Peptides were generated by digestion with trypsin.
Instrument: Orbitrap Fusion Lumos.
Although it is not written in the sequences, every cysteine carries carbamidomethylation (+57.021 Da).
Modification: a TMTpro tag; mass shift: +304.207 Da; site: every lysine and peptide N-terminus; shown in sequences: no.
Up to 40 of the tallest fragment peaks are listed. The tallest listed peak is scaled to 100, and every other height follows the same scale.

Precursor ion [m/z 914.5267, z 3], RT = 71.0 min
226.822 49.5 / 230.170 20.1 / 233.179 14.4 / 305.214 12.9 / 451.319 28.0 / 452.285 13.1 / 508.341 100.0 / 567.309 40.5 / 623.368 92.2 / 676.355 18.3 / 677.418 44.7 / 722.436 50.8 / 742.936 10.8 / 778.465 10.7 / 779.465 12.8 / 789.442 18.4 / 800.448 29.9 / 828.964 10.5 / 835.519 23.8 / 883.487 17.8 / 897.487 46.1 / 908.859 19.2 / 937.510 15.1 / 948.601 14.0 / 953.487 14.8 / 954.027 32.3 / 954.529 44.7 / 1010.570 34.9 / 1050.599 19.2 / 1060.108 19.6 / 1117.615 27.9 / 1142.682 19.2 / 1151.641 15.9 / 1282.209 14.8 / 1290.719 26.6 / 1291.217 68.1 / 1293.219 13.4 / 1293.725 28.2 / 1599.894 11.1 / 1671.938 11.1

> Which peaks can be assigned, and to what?
451.32 = y1 | 508.34 = y2 | 623.37 = y3 | 722.44 = y4 | 835.52 = y5 | 948.60 = y6 | 1142.68 = y8 | 452.29 = b1 | 567.31 = b2 | 953.49 = b6 | 742.94 = b8(2+) | 1599.89 = b9 | 800.45 = b9(2+) | 828.96 = b10(2+) | 897.49 = b11(2+) | 954.03 = b12(2+) | 1010.57 = b13(2+) | 1060.11 = b14(2+) | 1117.62 = b15(2+) | 908.86 = prec-NH3(3+) | 305.21 = intact tag | 954.53 = b12(2+)+i

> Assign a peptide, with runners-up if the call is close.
{"FDGTVEVKDGHLIVN[Deamidated]GK": 0.99}

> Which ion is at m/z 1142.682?
At m/z 1142.682: y8, corresponding to the last 8 residues (GHLIVNGK), charge 1+.

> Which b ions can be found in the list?
b1, b2, b6, b8, b9, b10, b11, b12, b13, b14 and b15.

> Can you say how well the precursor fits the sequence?
The error is +0.1 ppm, given a calculated m/z of 914.5266.